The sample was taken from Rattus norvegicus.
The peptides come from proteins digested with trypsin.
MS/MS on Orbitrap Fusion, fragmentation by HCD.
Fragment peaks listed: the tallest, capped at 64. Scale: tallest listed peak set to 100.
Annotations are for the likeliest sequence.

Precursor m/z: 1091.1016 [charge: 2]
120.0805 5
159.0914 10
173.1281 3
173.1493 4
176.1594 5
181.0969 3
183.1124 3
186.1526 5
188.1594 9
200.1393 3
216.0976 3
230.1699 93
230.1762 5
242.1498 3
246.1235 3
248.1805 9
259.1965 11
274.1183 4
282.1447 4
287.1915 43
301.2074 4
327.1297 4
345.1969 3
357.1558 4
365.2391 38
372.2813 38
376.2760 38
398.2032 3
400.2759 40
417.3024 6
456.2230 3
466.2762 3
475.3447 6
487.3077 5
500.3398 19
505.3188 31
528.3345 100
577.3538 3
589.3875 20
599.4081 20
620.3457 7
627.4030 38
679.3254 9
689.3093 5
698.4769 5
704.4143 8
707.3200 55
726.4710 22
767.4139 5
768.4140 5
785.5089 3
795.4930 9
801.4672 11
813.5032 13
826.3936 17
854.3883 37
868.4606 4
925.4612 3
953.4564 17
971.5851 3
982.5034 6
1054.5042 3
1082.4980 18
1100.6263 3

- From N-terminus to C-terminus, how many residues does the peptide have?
  The peptide has 15 residues.

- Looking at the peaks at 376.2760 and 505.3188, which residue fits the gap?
  Measured gap 129.0428 versus residue mass 129.0426: a match to glutamate (E).

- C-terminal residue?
  Lysine (K).

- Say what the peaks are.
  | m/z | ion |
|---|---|
| 376.2760 | y(1)+ +K(+229.16) |
| 505.3188 | y(2)+ +E |
| 620.3457 | y(3)+ +D |
| 767.4139 | y(4)+ +F |
| 868.4606 | y(5)+ +T |
| 982.5034 | y(6)+ +N |
| 287.1915 | b(1)+ +(+229.16)-G |
| 400.2759 | b(2)+ +I |
| 528.3345 | b(3)+ +Q |
| 627.4030 | b(4)+ +V |
| 726.4710 | b(5)+ +V |
| 813.5032 | b(6)+ +S |
| 1100.6263 | b(8)+ +WT |
| 487.3077 | y(2)-H2O+ |
| 795.4930 | b(6)-H2O+ |
| 259.1965 | a(1)+ |
| 372.2813 | a(2)+ |
| 500.3398 | a(3)+ |
| 599.4081 | a(4)+ |
| 698.4769 | a(5)+ |
| 785.5089 | a(6)+ |
| 216.0976 | int. NT |
| 242.1498 | int. IQ |
| 246.1235 | int. SW-CO |
| 274.1183 | int. SW |
| 120.0805 | imm F |
| 159.0914 | imm W |
| 230.1699 | whole tag |

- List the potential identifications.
  (+229.16)-GIQVVSWTVNTFDEK(+229.16)
Estimated probability: 99%

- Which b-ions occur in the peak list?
  b1, b2, b3, b4, b5, b6 and b8.